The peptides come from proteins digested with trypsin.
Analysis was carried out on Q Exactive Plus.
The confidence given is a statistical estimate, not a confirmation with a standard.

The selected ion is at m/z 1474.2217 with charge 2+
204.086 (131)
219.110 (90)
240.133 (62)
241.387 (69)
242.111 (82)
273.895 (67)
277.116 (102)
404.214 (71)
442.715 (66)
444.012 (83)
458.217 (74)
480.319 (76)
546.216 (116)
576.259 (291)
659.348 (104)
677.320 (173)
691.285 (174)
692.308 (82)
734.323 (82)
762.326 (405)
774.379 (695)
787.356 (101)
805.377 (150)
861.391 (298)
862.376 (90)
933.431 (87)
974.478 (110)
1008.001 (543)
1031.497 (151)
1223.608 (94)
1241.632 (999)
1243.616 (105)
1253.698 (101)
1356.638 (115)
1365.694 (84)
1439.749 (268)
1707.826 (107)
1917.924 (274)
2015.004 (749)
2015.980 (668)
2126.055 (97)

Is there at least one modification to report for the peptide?
Negative.

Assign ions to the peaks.
1241.632 y(12), 2015.004 y(19), 1008.001 y(19)(2+), 762.326 y(7), 861.391 y(8), 576.259 y(5), 1917.924 y(18), 691.285 y(6), 677.320 b(6), 1031.497 y(10), 805.377 b(8), 546.216 b(5)-18, 1356.638 y(13), 974.478 y(9), 1707.826 y(16), 659.348 int. PPLGFF, 277.116 int. FE, 787.356 b(8)-18, 2126.055 y(20)-17, 1223.608 b(12)-17, 219.110 b(2), 933.431 b(9), 734.323 b(7), 480.319 int. PLGLV, 404.214 y(3)

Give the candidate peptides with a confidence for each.
AFESELGAQPPLGFFDPLGLVADGDQEK
Reliability: 99%
Lower-ranked matches: none found

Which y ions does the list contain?
y3, y5, y6, y7, y8, y9, y10, y12, y13, y16, y18 and y19.

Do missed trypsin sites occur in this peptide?
The peptide contains none.

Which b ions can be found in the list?
b2, b6, b7, b8 and b9.

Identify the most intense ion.
m/z 1241.632 represents y(12), namely the last 12 residues (PLGLVADGDQEK), charge 1+.